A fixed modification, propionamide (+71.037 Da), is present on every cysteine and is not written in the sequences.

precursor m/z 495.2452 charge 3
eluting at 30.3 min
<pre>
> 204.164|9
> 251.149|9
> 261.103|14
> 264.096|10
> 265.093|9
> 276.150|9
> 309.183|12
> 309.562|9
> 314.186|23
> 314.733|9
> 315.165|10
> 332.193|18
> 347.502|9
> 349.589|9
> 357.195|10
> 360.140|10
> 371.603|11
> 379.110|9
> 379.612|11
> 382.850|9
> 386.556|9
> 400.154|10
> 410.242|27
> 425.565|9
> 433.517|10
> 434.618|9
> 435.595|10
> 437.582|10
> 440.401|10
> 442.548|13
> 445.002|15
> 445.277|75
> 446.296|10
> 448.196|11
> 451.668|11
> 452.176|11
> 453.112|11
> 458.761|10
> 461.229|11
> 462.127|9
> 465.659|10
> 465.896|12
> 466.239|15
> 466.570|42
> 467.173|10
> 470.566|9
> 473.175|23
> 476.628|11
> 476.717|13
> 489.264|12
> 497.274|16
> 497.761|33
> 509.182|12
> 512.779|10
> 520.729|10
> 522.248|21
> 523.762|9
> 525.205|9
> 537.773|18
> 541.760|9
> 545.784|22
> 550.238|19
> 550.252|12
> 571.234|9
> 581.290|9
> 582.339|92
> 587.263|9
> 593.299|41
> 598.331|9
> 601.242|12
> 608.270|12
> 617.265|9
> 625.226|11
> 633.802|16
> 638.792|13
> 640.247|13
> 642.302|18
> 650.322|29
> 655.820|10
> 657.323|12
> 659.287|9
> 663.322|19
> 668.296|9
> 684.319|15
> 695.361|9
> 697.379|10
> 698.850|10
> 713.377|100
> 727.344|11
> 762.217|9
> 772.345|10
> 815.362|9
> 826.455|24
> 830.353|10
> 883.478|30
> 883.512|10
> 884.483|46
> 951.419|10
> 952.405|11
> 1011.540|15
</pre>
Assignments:
332.193	y(3)
445.277	y(4)
582.339	y(5)
713.377	y(6)
357.195	y(6)^2
826.455	y(7)
883.478	y(8)
1011.540	y(9)
593.299	y(10)^2
650.322	y(11)^2
698.850	y(12)^2
473.175	b(4)
601.242	b(5)
314.186	y(3)-H2O
315.165	y(3)-NH3
497.761	y(9)-NH3^2
640.247	b(6)-H2O
571.234	internal-PNCQG
684.319	internal-PNCQGL
Leading candidate: SPNCQGLMHLQGK (prob. 0.99)
Mods: only the fixed ones | Elemental formula: C61H102N20O19S2 | Calculated monoisotopic mass: 1482.7072 Da | Precursor mass error: +4.5 ppm | Share of listed intensity explained: 37% | Bonds covered: 10 of 12 | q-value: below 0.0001 | Protein: WD repeat-containing protein 82 (WDR82, Q6UXN9) | Species: Homo sapiens | Neutral mass: 1482.714 Da | Stretches of unproven order: Q11-K13

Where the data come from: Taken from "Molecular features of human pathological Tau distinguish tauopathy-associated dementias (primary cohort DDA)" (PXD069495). The sample comes from Homo sapiens. Conditions of this sample: material: cerebral cortex; clinical group: chronic traumatic encephalopathy; extract: sarkosyl-insoluble fraction. Peptides were produced with trypsin as the protease. MS/MS acquired on timsTOF Pro.